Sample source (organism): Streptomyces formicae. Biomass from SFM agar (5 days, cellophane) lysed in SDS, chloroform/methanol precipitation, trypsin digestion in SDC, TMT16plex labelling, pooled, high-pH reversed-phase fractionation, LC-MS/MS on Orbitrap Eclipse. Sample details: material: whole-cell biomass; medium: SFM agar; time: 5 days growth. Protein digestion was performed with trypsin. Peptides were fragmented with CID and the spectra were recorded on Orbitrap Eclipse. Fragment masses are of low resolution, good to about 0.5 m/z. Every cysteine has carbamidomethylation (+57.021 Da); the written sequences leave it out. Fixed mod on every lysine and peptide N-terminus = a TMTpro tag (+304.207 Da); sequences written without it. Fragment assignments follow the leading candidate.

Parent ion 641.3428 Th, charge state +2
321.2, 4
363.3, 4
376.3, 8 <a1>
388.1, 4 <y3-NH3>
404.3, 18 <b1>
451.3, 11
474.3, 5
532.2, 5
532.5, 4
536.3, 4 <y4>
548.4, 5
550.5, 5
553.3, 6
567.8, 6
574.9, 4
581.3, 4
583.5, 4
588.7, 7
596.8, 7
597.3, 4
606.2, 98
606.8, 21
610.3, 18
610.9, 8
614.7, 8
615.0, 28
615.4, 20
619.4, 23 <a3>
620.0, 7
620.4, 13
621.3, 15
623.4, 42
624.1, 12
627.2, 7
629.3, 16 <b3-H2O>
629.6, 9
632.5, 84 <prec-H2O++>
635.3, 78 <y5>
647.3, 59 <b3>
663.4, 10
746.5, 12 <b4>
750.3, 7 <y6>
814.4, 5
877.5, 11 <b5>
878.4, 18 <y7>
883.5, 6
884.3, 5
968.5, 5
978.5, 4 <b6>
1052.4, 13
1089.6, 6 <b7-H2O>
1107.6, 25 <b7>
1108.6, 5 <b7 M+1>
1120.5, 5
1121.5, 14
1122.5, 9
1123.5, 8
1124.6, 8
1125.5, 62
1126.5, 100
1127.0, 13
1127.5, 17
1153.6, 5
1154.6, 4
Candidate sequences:
1. VQDVMTER (0.99)
Molecular formula: C47[13C]7H93N13[15N]2O18S | Calculated monoisotopic mass: 1280.6719 Da | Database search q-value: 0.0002 | From protein: Putative exporter (KY5_4497, A0A291QDI9) | Order not fixed by the main ion series: none